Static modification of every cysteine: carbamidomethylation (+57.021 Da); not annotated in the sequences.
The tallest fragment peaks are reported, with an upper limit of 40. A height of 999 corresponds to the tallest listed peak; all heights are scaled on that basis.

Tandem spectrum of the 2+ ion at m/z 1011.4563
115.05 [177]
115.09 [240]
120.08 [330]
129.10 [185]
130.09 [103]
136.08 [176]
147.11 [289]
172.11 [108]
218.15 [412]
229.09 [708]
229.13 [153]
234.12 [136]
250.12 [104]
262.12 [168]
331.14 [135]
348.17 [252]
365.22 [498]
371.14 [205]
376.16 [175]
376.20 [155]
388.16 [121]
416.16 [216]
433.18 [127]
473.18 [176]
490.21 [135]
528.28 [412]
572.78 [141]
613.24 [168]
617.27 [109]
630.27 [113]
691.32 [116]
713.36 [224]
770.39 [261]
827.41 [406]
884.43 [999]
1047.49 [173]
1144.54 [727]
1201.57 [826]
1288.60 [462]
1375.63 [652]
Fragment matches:
y1 +K 147.11
y2 +A 218.15
y3 +F 365.22
y4 +Y 528.28
y6 +GQ 713.36
y7 +G 770.39
y8 +G 827.41
y9 +G 884.43
y10 +Y 1047.49
y11 +P 1144.54
y11++ 572.78
y12 +G 1201.57
y13 +S 1288.60
y14 +S 1375.63
b2 +GG 115.05
b3 +N 229.09
b4 +F 376.16
b5 +G 433.18
b6 +G 490.21
y1-H2O 129.10
y1-NH3 130.09
b5-NH3 416.16
b6-NH3 473.18
b7-NH3 630.27
a4 348.17
NF-CO internal 234.12
NF internal 262.12
imm F 120.08
imm Y 136.08
Matches:
1. GGNFGGR(+0.98)SSGPYGGGGQYFAK, probability 99%
Matched intensity: 86%; Cleavages seen: 18 of 20; Observed mass: 2020.898 Da; Residues whose order the peaks leave open: G16-Q17

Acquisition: Source species: Homo sapiens. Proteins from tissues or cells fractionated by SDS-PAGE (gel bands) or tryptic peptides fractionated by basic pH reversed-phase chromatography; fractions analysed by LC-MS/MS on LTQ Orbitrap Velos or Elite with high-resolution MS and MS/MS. Sample details: clinical group: histologically normal; time: adult; material: retina; extract: SDS-PAGE gel protein fractionation; method: gel fractionation, LTQ Orbitrap Velos; fraction: 20. Proteolysis was carried out with trypsin. Fragmented using HCD.